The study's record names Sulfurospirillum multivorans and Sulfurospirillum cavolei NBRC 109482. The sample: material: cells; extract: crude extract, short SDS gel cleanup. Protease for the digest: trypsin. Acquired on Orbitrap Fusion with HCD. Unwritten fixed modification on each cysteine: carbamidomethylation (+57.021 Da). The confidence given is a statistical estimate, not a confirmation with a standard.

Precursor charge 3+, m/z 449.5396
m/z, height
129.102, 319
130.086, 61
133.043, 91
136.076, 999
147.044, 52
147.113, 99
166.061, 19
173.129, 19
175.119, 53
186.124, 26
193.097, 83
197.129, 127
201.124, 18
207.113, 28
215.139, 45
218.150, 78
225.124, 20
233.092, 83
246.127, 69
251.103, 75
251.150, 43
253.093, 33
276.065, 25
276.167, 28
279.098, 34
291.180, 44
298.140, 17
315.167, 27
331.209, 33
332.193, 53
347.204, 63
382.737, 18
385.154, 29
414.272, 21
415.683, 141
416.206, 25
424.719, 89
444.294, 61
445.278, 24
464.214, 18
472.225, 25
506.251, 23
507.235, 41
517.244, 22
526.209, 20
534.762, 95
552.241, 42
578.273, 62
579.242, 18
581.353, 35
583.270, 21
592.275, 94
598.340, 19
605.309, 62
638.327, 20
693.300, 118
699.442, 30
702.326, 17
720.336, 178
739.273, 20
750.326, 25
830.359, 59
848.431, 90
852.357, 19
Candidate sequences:
1. YDGYKDCLNAK	99%
Modifications: only the fixed ones
Formula: C58H87N15O20S
Monoisotopic mass: 1345.5973 Da
Precursor error: -0.2 ppm
Backbone bonds with an ion: 10 of 10
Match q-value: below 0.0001
Source protein: ATP binding protein (SMUL_2548, A0AA86AMX1)
Protein positions: 174-184
Precursor neutral mass: 1345.597 Da
Order not fixed by the main ion series: none
Peaks accounted for: 147.11 -> y1, 218.15 -> y2, 332.19 -> y3, 445.28 -> y4, 605.31 -> y5, 720.34 -> y6, 848.43 -> y7, 424.72 -> y7²⁺, 506.25 -> y8²⁺, 534.76 -> y9²⁺, 592.28 -> y10²⁺, 279.10 -> b2, 129.10 -> y1-H2O, 130.09 -> y1-NH3, 201.12 -> y2-NH3, 315.17 -> y3-NH3, 702.33 -> y6-H2O, 416.21 -> y7-NH3²⁺, 583.27 -> y10-H2O²⁺, 251.10 -> a2, 276.07 -> internal-DC, 464.21 -> internal-DGYK, 517.24 -> internal-KDCL, 133.04 -> imm. C(cam), 136.08 -> imm. Y